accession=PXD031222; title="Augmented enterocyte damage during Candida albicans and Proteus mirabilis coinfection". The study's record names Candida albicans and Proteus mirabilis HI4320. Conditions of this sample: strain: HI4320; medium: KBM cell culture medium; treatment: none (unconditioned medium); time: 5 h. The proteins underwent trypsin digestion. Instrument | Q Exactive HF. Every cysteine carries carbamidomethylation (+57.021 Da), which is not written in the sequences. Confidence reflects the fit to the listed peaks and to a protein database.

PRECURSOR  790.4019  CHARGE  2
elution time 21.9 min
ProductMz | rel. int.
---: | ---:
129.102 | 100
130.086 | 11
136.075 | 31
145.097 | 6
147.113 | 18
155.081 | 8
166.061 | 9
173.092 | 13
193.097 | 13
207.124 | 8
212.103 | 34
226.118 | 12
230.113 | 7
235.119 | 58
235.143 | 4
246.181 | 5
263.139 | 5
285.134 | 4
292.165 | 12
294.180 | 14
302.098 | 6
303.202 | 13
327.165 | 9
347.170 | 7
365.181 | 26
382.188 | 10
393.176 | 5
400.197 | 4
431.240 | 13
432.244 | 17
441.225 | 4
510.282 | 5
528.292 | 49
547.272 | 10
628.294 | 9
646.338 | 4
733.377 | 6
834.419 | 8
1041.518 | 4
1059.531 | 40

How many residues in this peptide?
The peptide is 15 residues long.

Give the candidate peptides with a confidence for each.
* ATGYKPQTSVDEGVK: 99%

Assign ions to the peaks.
147.11 y1
246.18 y2
303.20 y3
432.24 y4
547.27 y5
646.34 y6
733.38 y7
834.42 y8
1059.53 y10
173.09 b2
230.11 b3
393.18 b4
129.10 y1-H2O
130.09 y1-NH3
1041.52 y10-H2O
155.08 b2-H2O
212.10 b3-H2O
365.18 b7-NH3^2+
145.10 a2
226.12 int(PQ)
292.17 int(YK)
302.10 int(DEG)
327.17 int(PQT)
628.29 int(PQTSVD)
136.08 Imm-Y

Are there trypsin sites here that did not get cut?
Missed cleavages: none.

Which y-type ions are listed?
y1, y2, y3, y4, y5, y6, y7, y8 and y10.